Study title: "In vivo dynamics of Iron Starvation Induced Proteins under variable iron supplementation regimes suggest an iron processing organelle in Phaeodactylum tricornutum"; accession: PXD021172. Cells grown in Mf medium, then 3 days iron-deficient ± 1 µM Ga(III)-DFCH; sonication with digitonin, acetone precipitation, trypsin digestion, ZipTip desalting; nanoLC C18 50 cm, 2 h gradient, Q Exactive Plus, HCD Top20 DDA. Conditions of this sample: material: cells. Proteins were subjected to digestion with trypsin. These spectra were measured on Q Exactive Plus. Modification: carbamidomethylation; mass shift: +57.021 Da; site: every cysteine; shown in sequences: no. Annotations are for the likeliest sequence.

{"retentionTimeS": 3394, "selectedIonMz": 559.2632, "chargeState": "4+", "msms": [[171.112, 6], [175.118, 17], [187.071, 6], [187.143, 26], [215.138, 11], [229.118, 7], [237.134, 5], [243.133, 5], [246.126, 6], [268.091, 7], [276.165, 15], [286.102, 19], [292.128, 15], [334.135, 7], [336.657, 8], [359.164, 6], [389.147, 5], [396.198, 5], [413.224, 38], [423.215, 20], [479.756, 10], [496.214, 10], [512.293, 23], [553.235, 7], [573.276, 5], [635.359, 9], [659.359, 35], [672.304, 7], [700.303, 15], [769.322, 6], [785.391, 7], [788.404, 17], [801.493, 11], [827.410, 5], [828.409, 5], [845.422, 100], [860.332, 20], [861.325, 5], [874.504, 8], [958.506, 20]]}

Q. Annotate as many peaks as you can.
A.
175.12 y1 +R
276.17 y2 +T
413.22 y3 +H
512.29 y4 +V
659.36 y5 +F
788.40 y6 +E
845.42 y7 +G
423.22 y7++
958.51 y8 +I
479.76 y8++
496.21 b5
553.24 b6 +G
700.30 b7 +F
860.33 b8 +C
396.20 y3-NH3
827.41 y7-H2O
672.30 a7
171.11 int(IG)
187.07 int(GE)
187.14 int(TI-CO)
215.14 int(TI)
229.12 int(LD)
237.13 int(VH)
389.15 int(CLD)
828.41 y7-H2O iso1

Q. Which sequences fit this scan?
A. GSDVHGFCLDSTIGEFVHTR (high)

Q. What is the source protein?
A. fructose-bisphosphatase (PTTT1_LOCUS35814, A0A8J9X667), residues 167 to 186.